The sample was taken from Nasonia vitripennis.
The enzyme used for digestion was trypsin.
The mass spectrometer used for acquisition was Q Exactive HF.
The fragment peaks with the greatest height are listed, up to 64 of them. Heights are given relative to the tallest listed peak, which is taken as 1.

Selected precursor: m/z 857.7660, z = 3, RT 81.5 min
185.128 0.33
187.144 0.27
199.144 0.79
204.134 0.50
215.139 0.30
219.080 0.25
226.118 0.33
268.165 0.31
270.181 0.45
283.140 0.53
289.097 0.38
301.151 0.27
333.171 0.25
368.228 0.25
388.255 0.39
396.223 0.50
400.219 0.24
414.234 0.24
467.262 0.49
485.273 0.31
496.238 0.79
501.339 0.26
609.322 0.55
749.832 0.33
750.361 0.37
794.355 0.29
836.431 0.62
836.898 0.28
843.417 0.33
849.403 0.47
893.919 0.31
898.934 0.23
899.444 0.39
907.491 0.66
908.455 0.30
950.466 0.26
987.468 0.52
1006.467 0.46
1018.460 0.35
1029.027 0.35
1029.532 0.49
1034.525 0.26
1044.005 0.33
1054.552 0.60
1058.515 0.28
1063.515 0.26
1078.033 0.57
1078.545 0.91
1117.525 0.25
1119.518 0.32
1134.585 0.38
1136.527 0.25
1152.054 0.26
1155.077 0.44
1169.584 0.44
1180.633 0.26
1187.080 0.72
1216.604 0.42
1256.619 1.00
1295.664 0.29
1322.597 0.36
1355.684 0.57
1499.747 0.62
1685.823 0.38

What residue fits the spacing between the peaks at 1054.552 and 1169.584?
Difference 115.032, in line with aspartate (D) (residue mass 115.027).

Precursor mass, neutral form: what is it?
Neutral mass = 3 × (m/z − 1.00728) = 2570.276 Da.

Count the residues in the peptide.
Residue count: 24.

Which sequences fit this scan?
VVAM[Oxidation]SSSGRDPIVSDFANLLYEGK (confidence 99%)

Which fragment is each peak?
b2 199.144, y2 204.134, b3 270.181, y3 333.171, y4 496.238, y5 609.322, b15-H2O(2+) 750.361, prec-CH4SO(3+) 836.431, y8 907.491, b10 1006.467, b20-H2O(2+) 1029.532, y19(2+) 1034.525, y9 1054.552, y20(2+) 1078.033, y22-CH4SO(2+) 1155.077, y10 1169.584, y22(2+) 1187.080, b12 1216.604, y11 1256.619, y12 1355.684
Probably mixed in: AGATLAIC[Carbamidomethyl]QWGFDDEANHLLLQK (3+, m/z 857.76): b4 301.151, y3 388.255, b5 414.234, b6 485.273, y4 501.339, y10 1180.633, y11 1295.664, y13 1499.747, y14 1685.823